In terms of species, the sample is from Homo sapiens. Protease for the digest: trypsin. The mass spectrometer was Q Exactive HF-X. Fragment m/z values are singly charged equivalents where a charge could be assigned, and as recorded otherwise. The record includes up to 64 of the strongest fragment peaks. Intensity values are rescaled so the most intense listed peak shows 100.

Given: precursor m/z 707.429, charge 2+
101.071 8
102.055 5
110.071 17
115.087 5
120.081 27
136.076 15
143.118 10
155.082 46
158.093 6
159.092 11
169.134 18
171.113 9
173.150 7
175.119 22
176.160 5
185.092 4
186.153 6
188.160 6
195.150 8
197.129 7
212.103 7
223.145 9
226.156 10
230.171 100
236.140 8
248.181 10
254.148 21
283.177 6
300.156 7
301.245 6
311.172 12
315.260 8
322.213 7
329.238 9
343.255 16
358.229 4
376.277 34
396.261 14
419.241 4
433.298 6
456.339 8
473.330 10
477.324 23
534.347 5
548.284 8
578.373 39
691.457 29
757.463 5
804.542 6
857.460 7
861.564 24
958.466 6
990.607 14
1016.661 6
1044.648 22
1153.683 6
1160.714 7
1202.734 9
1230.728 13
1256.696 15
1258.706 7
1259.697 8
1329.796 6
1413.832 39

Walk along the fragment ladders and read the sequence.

With a charge of 2+, the precursor at m/z 707.429 amounts to 1412.843 Da as a neutral molecule.

The y series is read from the C-terminus and starts from water plus a proton (19.018):
y1 376.277: +357.259 = K(+229.16)
y2 477.324: +101.047 = T
y3 578.373: +101.049 = T
y4 691.457: +113.084 = L/I
y5 804.542: +113.085 = L/I
y6 861.564: +57.022 = G
y7 990.607: +129.043 = E
y9 1160.714: +170.107 = a gap, perhaps A + V, or G + L/I
From the end of the y ladder to the whole peptide (MH+): 253.14 = a gap, perhaps P + R

Beginning at a proton (1.007), read the b ions from the N-terminus:
b2 155.082: +154.075 = a gap, perhaps G + P
b3 254.148: +99.066 = V
b4 311.172: +57.024 = G

The complement of y 990.607 lies 113.08 from b 311.172: L/I

Reading, N- to C-terminus: [154.075 Da]VGLEGLLTTK(tmt) (unresolved stretches are given as masses). I and L are not distinguished.

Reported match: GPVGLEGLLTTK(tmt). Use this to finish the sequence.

Gap 154.075 -> GP (154.074)
The whole peptide comes to 1412.844 Da, against 1412.843 measured.

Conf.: secure, 99%
Peak annotations:
  376.277 y1
  477.324 y2
  578.373 y3
  691.457 y4
  804.542 y5
  861.564 y6
  990.607 y7
  1160.714 y9
  155.082 b2
  254.148 b3
  311.172 b4
  236.140 b3-H2O
  226.156 a3
  283.177 a4
  300.156 int(GLE)
  102.055 immonium E
  230.171 tag ion